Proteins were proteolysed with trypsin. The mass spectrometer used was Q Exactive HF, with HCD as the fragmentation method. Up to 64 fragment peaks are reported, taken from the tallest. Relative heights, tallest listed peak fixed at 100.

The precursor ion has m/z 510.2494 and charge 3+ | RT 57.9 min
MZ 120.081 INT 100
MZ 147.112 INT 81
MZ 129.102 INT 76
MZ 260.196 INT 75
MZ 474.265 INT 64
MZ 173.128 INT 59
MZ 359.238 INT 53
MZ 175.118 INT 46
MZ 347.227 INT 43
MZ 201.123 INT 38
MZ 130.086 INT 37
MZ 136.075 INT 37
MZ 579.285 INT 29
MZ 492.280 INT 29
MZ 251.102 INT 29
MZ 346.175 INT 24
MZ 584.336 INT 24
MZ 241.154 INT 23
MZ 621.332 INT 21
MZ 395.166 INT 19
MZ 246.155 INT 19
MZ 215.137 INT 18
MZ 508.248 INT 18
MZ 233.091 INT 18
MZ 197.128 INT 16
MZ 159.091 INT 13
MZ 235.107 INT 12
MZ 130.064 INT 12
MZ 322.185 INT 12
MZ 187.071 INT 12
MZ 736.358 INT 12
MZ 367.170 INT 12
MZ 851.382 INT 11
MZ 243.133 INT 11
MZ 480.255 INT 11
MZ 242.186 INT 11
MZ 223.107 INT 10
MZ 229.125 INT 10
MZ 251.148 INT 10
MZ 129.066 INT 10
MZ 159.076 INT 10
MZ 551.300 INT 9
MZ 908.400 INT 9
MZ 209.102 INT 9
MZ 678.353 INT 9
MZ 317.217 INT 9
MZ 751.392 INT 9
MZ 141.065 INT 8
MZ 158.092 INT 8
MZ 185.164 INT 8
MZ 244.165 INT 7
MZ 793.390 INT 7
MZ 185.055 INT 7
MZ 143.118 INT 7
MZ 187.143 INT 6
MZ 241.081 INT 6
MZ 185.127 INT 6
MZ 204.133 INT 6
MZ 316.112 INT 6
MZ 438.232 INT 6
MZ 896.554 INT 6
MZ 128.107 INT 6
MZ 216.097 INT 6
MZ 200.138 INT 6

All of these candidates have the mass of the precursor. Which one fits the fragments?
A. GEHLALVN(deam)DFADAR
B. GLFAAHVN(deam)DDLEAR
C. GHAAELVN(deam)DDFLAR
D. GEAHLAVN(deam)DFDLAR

Candidate D.

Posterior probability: 99%
Peak assignments:
F immonium: 120.081
y4+: 474.265
y3+: 359.238
y1+: 175.118
b6+: 579.285
y5+: 621.332
b4+: 395.166
y2+: 246.155
b5+: 508.248
int(AHL): 322.185
b2+: 187.071
y6+: 736.358
a4+: 367.170
y7+: 851.382
a5+: 480.255
y4-NH3++: 229.125
a2+: 159.076
b9+: 908.400
b7+: 678.353
y1-NH3+: 158.092